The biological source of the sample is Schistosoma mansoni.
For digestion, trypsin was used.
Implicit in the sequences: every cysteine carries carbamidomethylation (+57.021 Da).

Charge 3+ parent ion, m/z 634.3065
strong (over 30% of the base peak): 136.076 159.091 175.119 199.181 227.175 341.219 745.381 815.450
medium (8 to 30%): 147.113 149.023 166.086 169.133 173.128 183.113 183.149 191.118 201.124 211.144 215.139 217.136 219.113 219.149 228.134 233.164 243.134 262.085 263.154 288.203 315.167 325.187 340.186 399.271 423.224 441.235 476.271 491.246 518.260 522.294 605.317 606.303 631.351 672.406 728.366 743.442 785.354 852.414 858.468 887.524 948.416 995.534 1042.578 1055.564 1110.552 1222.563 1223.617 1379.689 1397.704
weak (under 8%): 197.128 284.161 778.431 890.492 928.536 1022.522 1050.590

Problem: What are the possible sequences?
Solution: TCLESSLDHINLEVDR 99%

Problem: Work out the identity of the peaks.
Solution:
ion	m/z
y(1)	175.119
y(4)	518.260
y(5)	631.351
y(6)	745.381
y(7)	858.468
y(8)	995.534
y(9)	1110.552
y(10)	1223.617
y(12)	1397.704
b(2)	262.085
y(6)-NH3	728.366
y(12)-H2O	1379.689
Probably mixed in: LINIPLETVEK, 2+, precursor 634.88. Ions: y(1) 147.113, b(2) 227.175, b(3) 341.219, y(4) 476.271, y(5) 605.317, y(7) 815.450, y(8) 928.536, y(9) 1042.578